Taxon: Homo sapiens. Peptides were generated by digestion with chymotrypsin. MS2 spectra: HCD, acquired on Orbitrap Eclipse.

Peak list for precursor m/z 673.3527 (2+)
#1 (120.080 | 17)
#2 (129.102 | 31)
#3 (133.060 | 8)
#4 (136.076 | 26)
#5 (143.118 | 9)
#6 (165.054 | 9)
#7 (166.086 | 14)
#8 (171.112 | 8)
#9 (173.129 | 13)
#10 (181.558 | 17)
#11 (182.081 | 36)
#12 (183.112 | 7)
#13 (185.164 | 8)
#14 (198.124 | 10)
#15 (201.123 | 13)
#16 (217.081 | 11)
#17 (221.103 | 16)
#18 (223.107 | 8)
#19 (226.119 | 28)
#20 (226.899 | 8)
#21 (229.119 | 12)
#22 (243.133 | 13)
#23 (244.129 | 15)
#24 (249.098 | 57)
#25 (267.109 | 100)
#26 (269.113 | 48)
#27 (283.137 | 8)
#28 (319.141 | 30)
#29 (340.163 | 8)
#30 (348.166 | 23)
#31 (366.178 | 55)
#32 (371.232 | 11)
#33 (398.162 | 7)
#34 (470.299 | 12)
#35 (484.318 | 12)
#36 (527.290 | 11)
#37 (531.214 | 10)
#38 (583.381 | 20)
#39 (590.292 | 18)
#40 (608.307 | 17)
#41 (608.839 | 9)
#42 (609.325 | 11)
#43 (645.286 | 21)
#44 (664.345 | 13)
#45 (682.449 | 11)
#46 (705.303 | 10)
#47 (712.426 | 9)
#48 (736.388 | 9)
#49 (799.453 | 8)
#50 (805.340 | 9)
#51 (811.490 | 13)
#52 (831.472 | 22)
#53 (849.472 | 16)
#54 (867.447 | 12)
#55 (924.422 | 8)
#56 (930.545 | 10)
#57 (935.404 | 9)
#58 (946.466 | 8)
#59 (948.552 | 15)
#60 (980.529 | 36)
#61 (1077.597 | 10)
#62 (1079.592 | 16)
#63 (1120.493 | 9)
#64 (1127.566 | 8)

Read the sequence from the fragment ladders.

Given a precursor m/z of 673.3527 and a charge of 2+, the neutral mass equals 1344.691 Da.

In the y series, reading runs from the C-terminus and begins at water plus a proton (19.018):
y1 182.081: +163.063 = Y
y2 269.113: +87.032 = S
y3 398.162: +129.049 = E
y? 867.447: +469.285 = an open gap
y? 980.529: +113.082 = L/I
y? 1079.592: +99.063 = V
Intact peptide (MH+) less the final y ion: 266.11 = a gap that may be E + H (this step gives no order)

Stepping through the b ions from the N-terminus, beginning from a proton (1.007):
b2 267.109: +266.102 = a gap that may be E + H (this step gives no order)
b3 366.178: +99.069 = V
b5 608.307: +242.129 = a gap that may be E + L/I, or K + N (this step gives no order)
b6 736.388: +128.081 = K
b7 849.472: +113.084 = L/I
b8 948.552: +99.080 = V
b9 1077.597: +129.045 = E
MH+ - H2O - last b ion: 250.09 = a gap that may be C + F, or S + Y (this step gives no order)

Given the precursor mass, the b ion at 608.307 and the y ion at 867.447 break bonds that are 129.05 apart: E

From these steps alone: <266.102>VLEKLVESY. L stands for leucine or isoleucine, which have the same mass.

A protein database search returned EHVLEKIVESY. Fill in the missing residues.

EH weighs 266.102, for the gap of 266.102.
The whole peptide comes to 1344.693 Da, against 1344.691 measured.

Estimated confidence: 99%
Fragment assignments: {"267.109": "b2", "249.098": "b2-H2O", "366.178": "b3", "269.113": "y2", "182.081": "y1", "980.529": "y8", "136.076": "immonium Y", "348.166": "b3-H2O", "831.472": "b7-H2O", "590.292": "b5-H2O", "608.307": "b5", "1079.592": "y9", "849.472": "b7", "948.552": "b8", "664.345": "precursor-H2O++", "243.133": "int LE", "201.123": "int VE-CO", "470.299": "int VLEK", "229.119": "int VE", "867.447": "y7", "371.232": "int LEK", "217.081": "int ES", "930.545": "b8-H2O", "1077.597": "b9", "736.388": "b6", "608.839": "y10++", "398.162": "y3"}